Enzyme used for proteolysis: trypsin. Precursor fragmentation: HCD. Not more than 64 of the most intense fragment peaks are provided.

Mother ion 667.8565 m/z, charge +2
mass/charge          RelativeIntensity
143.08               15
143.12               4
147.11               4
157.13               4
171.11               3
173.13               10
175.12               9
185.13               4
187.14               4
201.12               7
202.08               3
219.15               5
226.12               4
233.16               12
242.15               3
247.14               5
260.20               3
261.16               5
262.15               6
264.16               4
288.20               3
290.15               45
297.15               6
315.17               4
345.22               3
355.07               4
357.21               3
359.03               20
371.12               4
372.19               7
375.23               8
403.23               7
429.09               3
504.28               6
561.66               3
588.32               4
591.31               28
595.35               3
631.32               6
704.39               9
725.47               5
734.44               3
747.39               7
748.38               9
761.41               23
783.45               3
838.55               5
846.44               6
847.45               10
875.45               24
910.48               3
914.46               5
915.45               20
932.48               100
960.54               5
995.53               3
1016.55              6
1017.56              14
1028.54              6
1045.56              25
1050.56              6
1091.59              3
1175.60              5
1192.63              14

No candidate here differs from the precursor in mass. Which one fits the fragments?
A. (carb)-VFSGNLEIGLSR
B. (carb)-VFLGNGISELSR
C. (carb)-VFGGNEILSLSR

B.

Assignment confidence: high
Assignments: y1 = 175.12; y2 = 262.15; y3 = 375.23; y4 = 504.28; y5 = 591.31; y6 = 704.39; y7 = 761.41; y8 = 875.45; y9 = 932.48; y10 = 1045.56; y11 = 1192.63; b1 = 143.08; b2 = 290.15; b3 = 403.23; b6 = 631.32; y9-NH3 = 915.45; y10-NH3 = 1028.54; y11-NH3 = 1175.60; internal LG-CO = 143.12; internal LG = 171.11; internal IS-CO = 173.13; internal IS = 201.12; internal FL-CO = 233.16; internal FL = 261.16; internal NGIS = 372.19